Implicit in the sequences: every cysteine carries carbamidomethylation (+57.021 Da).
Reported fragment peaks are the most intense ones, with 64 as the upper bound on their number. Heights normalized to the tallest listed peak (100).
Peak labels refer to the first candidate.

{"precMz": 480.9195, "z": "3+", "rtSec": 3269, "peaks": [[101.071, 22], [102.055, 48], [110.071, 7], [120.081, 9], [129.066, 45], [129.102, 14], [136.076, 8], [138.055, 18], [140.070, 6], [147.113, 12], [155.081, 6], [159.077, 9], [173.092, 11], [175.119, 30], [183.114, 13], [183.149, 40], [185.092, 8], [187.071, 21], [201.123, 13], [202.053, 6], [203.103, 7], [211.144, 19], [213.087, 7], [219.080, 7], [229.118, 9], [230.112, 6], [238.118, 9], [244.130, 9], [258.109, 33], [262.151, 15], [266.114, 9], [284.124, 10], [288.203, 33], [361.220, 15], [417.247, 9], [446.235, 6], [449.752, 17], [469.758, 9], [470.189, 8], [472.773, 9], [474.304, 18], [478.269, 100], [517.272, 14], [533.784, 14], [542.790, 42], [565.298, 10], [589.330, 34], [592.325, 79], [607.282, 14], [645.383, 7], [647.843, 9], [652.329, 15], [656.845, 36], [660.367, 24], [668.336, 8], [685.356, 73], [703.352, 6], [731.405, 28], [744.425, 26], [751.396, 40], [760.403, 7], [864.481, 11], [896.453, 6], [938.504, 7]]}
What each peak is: 101.071 a2, 102.055 immonium E, 129.066 b2, 155.081 internal PG, 159.077 internal GE-CO, 175.119 y1, 187.071 internal GE, 201.123 internal EV-CO, 229.118 internal EV, 230.112 a3, 258.109 b3, 266.114 internal EPG-H2O, 284.124 internal EPG, 288.203 y2, 417.247 y3, 446.235 b9-H2O++, 469.758 y8-NH3++, 478.269 y8++, 533.784 y9-H2O++, 542.790 y9++, 592.325 y10++, 647.843 y11-H2O++, 656.845 y11++, 668.336 internal PGLRDE, 685.356 y12++, 938.504 y8-NH3
Leading candidate: AGEVEPGLRDEIR, 99%
Calculated mass: 1439.7369 Da; Cleavages seen: 8 of 12; From protein: Homoserine kinase (thrB, Q1MKH7); Position in protein: 159-171; Protein's organism: Rhizobium johnstonii; Order not fixed by the main ion series: P6-D10

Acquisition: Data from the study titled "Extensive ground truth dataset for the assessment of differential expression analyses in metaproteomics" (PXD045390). The sample was digested using trypsin. The peptide ions were fragmented by HCD; the mass spectrometer was Orbitrap Exploris 480.